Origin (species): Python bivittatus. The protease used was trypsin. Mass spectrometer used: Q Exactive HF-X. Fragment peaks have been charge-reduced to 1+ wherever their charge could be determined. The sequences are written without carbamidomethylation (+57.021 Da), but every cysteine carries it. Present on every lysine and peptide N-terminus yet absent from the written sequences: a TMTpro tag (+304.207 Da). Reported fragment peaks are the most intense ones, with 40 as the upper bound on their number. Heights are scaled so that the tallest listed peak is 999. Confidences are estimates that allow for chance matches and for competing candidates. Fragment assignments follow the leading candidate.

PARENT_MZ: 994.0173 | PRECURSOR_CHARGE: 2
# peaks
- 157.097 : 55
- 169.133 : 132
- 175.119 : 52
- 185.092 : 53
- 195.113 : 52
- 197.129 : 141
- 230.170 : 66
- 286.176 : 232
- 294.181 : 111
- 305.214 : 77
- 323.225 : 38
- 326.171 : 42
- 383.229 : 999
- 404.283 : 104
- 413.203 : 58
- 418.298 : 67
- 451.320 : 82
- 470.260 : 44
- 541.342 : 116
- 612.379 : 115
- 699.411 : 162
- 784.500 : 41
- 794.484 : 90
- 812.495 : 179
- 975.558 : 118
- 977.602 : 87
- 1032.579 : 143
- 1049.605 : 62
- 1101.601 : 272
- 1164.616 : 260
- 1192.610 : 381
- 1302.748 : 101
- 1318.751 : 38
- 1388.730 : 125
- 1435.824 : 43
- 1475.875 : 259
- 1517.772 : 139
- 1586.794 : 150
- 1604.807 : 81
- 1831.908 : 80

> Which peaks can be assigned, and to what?
286.18: y3, 383.23: y4, 470.26: y5, 404.28: b1, 541.34: b2, 612.38: b3, 699.41: b4, 812.50: b5, 975.56: b6, 1032.58: b7, 1192.61: b8, 1388.73: b10, 1517.77: b11, 1604.81: b12, 794.48: b5-18, 1586.79: b12-18, 784.50: a5, 1164.62: a8, 157.10: int SP-28, 169.13: int PV-28, 185.09: int SP, 195.11: int PP, 197.13: int PV, 294.18: int PPV, 326.17: int PVE, 413.20: int PVES, 305.21: intact tag

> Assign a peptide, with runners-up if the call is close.
VHASLYGCPVESPPVA (0.99)

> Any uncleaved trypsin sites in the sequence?
Zero missed sites.

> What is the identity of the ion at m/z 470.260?
The ion observed at m/z 470.260 is y5. It represents the last 5 residues (SPPVA), charge 1+.

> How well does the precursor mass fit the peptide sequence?
The error is -0.2 ppm, given a calculated m/z of 994.0175.